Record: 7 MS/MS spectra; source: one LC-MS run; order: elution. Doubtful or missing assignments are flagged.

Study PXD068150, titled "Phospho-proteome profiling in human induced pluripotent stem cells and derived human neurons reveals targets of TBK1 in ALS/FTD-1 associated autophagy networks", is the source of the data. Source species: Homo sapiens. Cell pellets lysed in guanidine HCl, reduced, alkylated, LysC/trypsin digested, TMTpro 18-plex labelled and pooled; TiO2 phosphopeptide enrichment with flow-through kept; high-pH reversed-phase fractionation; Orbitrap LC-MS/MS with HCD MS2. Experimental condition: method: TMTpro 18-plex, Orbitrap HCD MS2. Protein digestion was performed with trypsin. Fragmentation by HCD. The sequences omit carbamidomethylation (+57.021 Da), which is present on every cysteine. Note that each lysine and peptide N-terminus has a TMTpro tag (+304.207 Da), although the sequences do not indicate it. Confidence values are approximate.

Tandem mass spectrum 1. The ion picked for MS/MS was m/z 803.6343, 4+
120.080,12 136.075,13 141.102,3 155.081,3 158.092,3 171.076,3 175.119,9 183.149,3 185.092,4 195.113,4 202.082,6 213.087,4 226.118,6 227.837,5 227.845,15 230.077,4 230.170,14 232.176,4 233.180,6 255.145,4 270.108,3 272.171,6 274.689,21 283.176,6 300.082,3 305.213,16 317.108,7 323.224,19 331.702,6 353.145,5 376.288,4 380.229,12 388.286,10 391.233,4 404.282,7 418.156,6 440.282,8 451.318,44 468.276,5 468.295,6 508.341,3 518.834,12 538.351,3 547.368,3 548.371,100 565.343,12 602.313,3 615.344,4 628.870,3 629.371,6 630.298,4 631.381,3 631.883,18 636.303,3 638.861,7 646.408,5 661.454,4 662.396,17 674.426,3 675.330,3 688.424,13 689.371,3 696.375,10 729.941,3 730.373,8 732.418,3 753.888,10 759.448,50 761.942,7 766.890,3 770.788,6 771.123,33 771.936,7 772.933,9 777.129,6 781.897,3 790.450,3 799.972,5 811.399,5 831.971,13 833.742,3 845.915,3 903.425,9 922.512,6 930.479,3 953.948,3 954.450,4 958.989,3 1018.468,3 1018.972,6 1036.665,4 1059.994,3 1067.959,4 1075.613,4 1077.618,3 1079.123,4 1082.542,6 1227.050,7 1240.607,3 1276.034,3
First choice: YFDNKDDDS[Phospho]DTETSNDLPK - 0.95
PTMs: phosphorylation on S9
Monoisotopic mass: 3210.5063 Da
Precursor mass error: +0.5 ppm
Bond coverage: 10 of 18
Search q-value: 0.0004
Measured neutral mass: 3210.508 Da
Stretches of unproven order: N4-K5, S9-D16
Assigned peaks:
451.318: y_1
548.371: y_2
274.689: y_2^2+
661.454: y_3
468.276: b_1
615.344: b_2
730.373: b_3
638.861: b_5^2+
696.375: b_6^2+
753.888: b_7^2+
811.399: b_8^2+
1276.034: b_16^2+
759.448: y_4-NH3
380.229: y_4-NH3^2+
845.915: b_9-H3PO4^2+
903.425: b_10-H3PO4^2+
953.948: b_11-H3PO4^2+
1018.468: b_12-H3PO4^2+
1227.050: b_16-H3PO4^2+
440.282: a_1
202.082: int. SN
230.077: int. DN
317.108: int. SND
418.156: int. TSND
120.080: immonium F
136.075: immonium Y
305.213: tag ion
954.450: b_11-H3PO4^2+ 13C
1018.972: b_12-H3PO4^2+ 13C

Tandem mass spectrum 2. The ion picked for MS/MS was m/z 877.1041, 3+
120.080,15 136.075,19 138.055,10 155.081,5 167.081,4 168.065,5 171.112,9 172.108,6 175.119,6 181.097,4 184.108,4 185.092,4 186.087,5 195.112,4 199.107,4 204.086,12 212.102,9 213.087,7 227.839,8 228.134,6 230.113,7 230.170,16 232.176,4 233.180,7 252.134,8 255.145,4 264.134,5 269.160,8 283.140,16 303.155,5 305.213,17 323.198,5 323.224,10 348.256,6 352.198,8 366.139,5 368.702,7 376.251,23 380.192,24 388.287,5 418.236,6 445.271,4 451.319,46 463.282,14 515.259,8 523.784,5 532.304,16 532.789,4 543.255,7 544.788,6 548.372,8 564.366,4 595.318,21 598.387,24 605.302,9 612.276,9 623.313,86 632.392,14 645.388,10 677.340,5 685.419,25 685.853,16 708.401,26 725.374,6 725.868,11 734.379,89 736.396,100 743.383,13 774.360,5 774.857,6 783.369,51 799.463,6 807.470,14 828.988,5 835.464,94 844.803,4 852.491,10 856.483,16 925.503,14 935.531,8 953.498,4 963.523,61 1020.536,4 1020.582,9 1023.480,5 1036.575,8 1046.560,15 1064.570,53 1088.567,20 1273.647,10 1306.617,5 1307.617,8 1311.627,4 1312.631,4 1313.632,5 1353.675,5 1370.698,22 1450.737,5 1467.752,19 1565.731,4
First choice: ASCLVQTPPGQYS[Phospho]GNSFK - 0.99
PTMs: phosphorylation on S13
Monoisotopic mass: 2628.2904 Da
Precursor mass error: +0.0 ppm
Bond coverage: 13 of 17
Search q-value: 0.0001
Measured neutral mass: 2628.290 Da
Stretches of unproven order: P8-Y12
Assigned peaks:
451.319: y_1
598.387: y_2
685.419: y_3
799.463: y_4
856.483: y_5
1023.480: y_6
1565.731: y_11
783.369: y_11^2+
376.251: b_1
463.282: b_2
623.313: b_3
736.396: b_4
835.464: b_5
963.523: b_6
1064.570: b_7
925.503: y_6-H3PO4
1088.567: y_7-H3PO4
544.788: y_7-H3PO4^2+
1273.647: y_9-H3PO4
1370.698: y_10-H3PO4
685.853: y_10-H3PO4^2+
1467.752: y_11-H3PO4
734.379: y_11-H3PO4^2+
774.360: y_11-H2O^2+
774.857: y_11-NH3^2+
445.271: b_2-H2O
605.302: b_3-H2O
1046.560: b_7-H2O
348.256: a_1
595.318: a_3
708.401: a_4
807.470: a_5
935.531: a_6
1036.575: a_7
155.081: int. PG
171.112: int. TP-CO
181.097: int. TP-H2O
186.087: int. GQ
195.112: int. PP
199.107: int. TP
212.102: int. QT-H2O
228.134: int. VQ
230.113: int. QT
252.134: int. PPG
283.140: int. PGQ
380.192: int. PPGQ
543.255: int. PPGQY
120.080: immonium F
136.075: immonium Y
305.213: tag ion

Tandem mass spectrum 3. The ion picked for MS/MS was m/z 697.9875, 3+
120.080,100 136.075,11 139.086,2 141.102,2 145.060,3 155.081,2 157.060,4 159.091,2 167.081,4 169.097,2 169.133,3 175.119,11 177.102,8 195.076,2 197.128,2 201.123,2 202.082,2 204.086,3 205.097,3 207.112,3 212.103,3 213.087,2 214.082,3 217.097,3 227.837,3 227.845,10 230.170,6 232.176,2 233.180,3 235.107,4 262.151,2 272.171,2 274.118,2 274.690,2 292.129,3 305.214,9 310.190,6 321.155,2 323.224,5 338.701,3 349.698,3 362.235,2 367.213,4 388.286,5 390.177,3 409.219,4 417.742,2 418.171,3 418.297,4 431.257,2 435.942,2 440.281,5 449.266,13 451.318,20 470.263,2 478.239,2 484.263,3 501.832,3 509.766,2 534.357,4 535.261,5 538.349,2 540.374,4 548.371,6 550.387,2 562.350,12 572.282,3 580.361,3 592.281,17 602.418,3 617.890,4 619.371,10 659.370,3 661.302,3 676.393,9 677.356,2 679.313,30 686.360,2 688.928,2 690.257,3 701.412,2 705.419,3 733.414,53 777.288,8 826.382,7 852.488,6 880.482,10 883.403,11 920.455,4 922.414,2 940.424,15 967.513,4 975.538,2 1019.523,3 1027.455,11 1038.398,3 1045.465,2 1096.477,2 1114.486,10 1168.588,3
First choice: GSLGGGFSSGGFSGGS[Phospho]FSR - 0.98
PTMs: phosphorylation on S16
Monoisotopic mass: 2090.9383 Da
Precursor mass error: +1.1 ppm
Bond coverage: 15 of 18
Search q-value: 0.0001
Measured neutral mass: 2090.941 Da
Stretches of unproven order: G14-S16
Assigned peaks:
175.119: y_1
262.151: y_2
409.219: y_3
690.257: y_6
777.288: y_7
1038.398: y_10
362.235: b_1
449.266: b_2
562.350: b_3
619.371: b_4
676.393: b_5
733.414: b_6
880.482: b_7
967.513: b_8
1168.588: b_11
478.239: y_4-H3PO4
535.261: y_5-H3PO4
592.281: y_6-H3PO4
679.313: y_7-H3PO4
826.382: y_8-H3PO4
883.403: y_9-H3PO4
940.424: y_10-H3PO4
1027.455: y_11-H3PO4
1114.486: y_12-H3PO4
431.257: b_2-H2O
534.357: a_3
705.419: a_6
852.488: a_7
145.060: int. SG
177.102: int. GF-CO
201.123: int. SL
202.082: int. SGG
205.097: int. GF
207.112: int. FS-CO
217.097: int. FS-H2O
235.107: int. FS
274.118: int. GFS-H2O
292.129: int. GFS
120.080: immonium F
305.214: tag ion

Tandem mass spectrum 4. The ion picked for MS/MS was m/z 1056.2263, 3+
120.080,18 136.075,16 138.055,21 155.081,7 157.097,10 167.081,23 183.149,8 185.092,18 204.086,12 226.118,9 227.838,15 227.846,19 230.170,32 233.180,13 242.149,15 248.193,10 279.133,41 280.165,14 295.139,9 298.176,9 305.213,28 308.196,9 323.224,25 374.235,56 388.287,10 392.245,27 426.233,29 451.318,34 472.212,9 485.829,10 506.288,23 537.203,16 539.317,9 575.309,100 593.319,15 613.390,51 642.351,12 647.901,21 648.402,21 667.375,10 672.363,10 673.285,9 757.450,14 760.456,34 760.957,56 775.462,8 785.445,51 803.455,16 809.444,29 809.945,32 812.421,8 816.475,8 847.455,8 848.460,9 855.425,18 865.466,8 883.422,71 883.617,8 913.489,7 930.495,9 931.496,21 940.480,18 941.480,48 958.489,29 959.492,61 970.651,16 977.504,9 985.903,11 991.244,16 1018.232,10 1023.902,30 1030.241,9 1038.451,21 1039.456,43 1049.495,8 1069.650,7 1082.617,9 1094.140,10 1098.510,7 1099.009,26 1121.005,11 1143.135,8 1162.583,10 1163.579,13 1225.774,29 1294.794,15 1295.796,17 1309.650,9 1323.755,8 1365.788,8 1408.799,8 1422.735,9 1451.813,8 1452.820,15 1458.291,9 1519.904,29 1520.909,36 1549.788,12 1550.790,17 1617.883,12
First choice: SNS[Phospho]PLPSIQLQPQS[Phospho]PSASKK - 0.98
PTMs: phosphorylation on S3 and phosphorylation on S14
Monoisotopic mass: 3165.6658 Da
Precursor mass error: -2.7 ppm
Bond coverage: 9 of 19
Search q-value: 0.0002
Measured neutral mass: 3165.657 Da
Stretches of unproven order: P4-L5, P6-Q11, P12-S14, P15-A17
Assigned peaks:
451.318: y_1
883.617: y_2
970.651: y_3
485.829: y_3^2+
1225.774: y_6
613.390: y_6^2+
1617.883: y_9
809.444: y_9^2+
392.245: b_1
506.288: b_2
673.285: b_3
883.422: b_5
1549.788: b_11
1294.794: y_7-H3PO4
647.901: y_7-H3PO4^2+
1519.904: y_9-H3PO4
760.456: y_9-H3PO4^2+
575.309: b_3-H3PO4
672.363: b_4-H3PO4
785.445: b_5-H3PO4
1049.495: b_7-H2O
1082.617: b_8-H3PO4
1162.583: b_8-H2O
1323.755: b_10-H3PO4
1451.813: b_11-H3PO4
855.425: a_5
280.165: int. LPS-H2O
298.176: int. LPS
308.196: int. PLP
426.233: int. PSIQ
539.317: int. PSIQL
667.375: int. PSIQLQ
775.462: int. PSASK
305.213: tag ion
648.402: y_7-H3PO4^2+ 13C
760.957: y_9-H3PO4^2+ 13C
809.945: y_9^2+ 13C
1163.579: b_8-H2O 13C
1295.796: y_7-H3PO4 13C
1520.909: y_9-H3PO4 13C
1550.790: b_11 13C

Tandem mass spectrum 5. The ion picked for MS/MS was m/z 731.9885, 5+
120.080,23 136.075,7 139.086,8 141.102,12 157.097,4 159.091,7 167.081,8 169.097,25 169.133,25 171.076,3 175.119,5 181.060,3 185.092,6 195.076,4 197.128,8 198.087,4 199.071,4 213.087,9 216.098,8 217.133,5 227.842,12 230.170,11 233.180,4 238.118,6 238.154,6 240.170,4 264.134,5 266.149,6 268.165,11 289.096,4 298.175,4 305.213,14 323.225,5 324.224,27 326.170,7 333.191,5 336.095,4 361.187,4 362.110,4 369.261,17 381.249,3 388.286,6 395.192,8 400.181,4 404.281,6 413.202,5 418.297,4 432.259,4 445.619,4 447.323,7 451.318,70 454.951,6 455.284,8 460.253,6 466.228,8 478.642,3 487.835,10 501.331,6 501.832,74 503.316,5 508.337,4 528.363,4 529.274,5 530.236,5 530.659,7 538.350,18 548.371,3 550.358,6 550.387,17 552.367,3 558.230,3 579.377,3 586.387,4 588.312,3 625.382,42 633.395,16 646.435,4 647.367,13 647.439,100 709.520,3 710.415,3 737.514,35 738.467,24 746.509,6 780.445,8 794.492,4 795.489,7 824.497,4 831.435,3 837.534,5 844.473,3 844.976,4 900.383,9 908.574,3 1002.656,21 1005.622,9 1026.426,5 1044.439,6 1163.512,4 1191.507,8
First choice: KPPAPPS[Phospho]PVQSQS[Phospho]PSTNWSPAVPVK - 0.40; alternatively KPPAPPS[Phospho]PVQSQSPSTNWS[Phospho]PAVPVK - 0.35; alternatively KPPAPPS[Phospho]PVQS[Phospho]QSPSTNWSPAVPVK - 0.05; alternatively KPPAPPS[Phospho]PVQSQSPS[Phospho]TNWSPAVPVK - 0.05; alternatively anything else - 0.15
Localization is not certain.
Measured neutral mass: 3654.906 Da
Assigned peaks (top candidate):
451.318: y_1
550.387: y_2
647.439: y_3
324.224: y_3^2+
746.509: y_4
737.514: b_1
369.261: b_1^2+
1002.656: b_4
501.832: b_4^2+
550.358: b_5^2+
780.445: b_9^2+
844.473: b_10^2+
633.395: b_7-H3PO4^2+
795.489: b_10-H3PO4^2+
709.520: a_1
141.102: int. PA-CO
157.097: int. PS-CO
167.081: int. PS-H2O
169.097: int. PA
169.133: int. PV-CO
185.092: int. PS
197.128: int. PV
198.087: int. QS-H2O
216.098: int. QS
266.149: int. PPA
268.165: int. PAV
362.110: int. PPS[Phospho]
400.181: int. PSTN
460.253: int. PPAPP
558.230: int. PPS[Phospho]PV
159.091: immonium W
305.213: tag ion
844.976: b_10^2+ 13C

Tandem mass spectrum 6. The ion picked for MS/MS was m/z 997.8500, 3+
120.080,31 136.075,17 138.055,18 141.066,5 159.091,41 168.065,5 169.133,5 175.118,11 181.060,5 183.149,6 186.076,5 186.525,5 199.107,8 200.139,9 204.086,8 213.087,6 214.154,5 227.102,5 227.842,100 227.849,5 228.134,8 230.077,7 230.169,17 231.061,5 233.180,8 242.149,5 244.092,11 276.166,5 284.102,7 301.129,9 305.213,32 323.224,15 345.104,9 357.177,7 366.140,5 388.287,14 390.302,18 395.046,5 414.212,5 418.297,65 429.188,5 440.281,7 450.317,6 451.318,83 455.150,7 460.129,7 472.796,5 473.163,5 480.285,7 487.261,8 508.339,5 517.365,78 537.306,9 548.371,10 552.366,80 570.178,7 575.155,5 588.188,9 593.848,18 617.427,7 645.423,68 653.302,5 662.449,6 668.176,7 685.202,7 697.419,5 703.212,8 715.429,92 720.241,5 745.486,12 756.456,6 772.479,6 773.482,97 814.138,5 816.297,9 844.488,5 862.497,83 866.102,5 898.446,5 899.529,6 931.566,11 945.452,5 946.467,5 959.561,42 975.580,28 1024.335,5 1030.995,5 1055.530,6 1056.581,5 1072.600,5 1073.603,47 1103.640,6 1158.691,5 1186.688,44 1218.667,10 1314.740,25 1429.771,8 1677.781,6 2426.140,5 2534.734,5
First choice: IVQQWNLQDNDDDQLFYTK - 0.99
PTMs: only the fixed ones
Monoisotopic mass: 2990.5271 Da
Precursor mass error: +0.4 ppm
Bond coverage: 16 of 18
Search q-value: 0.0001
Measured neutral mass: 2990.528 Da
Stretches of unproven order: N10-D12
Assigned peaks:
451.318: y_1
552.366: y_2
715.429: y_3
862.497: y_4
975.580: y_5
1103.640: y_6
1218.667: y_7
1677.781: y_11
418.297: b_1
517.365: b_2
645.423: b_3
773.482: b_4
959.561: b_5
1073.603: b_6
1186.688: b_7
1314.740: b_8
1429.771: b_9
697.419: y_3-H2O
844.488: y_4-H2O
756.456: b_4-NH3
1056.581: b_6-NH3
390.302: a_1
617.427: a_3
745.486: a_4
931.566: a_5
1158.691: a_7
200.139: int. VQ-CO
214.154: int. LQ-CO
228.134: int. VQ
230.077: int. DN
231.061: int. DD
242.149: int. LQ
244.092: int. QD
301.129: int. WN
345.104: int. DND
357.177: int. LQD
414.212: int. WNL
429.188: int. QWN
460.129: int. DNDD
473.163: int. QDND
120.080: immonium F
136.075: immonium Y
159.091: immonium W
305.213: tag ion

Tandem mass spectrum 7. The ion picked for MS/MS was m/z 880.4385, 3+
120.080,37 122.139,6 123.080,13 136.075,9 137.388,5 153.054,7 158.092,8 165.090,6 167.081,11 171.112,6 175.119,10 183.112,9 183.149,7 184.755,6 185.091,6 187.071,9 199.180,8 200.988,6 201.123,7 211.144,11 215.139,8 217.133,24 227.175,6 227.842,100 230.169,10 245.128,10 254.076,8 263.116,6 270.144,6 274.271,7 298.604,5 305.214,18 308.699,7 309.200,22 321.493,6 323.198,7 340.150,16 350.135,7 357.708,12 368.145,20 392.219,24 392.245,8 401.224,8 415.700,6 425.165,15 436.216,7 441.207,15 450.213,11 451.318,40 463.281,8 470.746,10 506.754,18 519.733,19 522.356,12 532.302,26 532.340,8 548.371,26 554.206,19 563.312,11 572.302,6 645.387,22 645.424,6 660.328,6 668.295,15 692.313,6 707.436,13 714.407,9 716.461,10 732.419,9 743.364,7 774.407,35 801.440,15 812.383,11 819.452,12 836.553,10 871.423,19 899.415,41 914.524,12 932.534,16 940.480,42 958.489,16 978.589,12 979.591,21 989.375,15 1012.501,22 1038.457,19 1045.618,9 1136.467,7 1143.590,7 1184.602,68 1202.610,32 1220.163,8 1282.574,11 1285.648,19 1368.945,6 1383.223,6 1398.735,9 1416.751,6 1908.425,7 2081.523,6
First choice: SAS[Phospho]LSSLLITPFPS[Phospho]PNSSLTR - 0.99
PTMs: phosphorylation on S3 and phosphorylation on S14
Monoisotopic mass: 2638.2981 Da
Precursor mass error: -1.7 ppm
Bond coverage: 10 of 20
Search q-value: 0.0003
Measured neutral mass: 2638.294 Da
Stretches of unproven order: S3-L4, S5-L8, P11-F12, P13-S14, P15-N16, S17-T20
Assigned peaks:
175.119: y_1
563.312: y_5
774.407: y_7
1038.457: y_9
519.733: y_9^2+
1282.574: y_11
692.313: y_12^2+
392.245: b_1
463.281: b_2
743.364: b_4
1143.590: b_8
158.092: y_1-NH3
660.328: y_6-NH3
940.480: y_9-H3PO4
470.746: y_9-H3PO4^2+
1184.602: y_11-H3PO4
1285.648: y_12-H3PO4
1398.735: y_13-H3PO4
532.302: b_3-H3PO4
645.387: b_4-H3PO4
732.419: b_5-H3PO4
812.383: b_5-H2O
819.452: b_6-H3PO4
899.415: b_6-H2O
932.534: b_7-H3PO4
1012.501: b_7-H2O
1045.618: b_8-H3PO4
120.080: immonium F
305.214: tag ion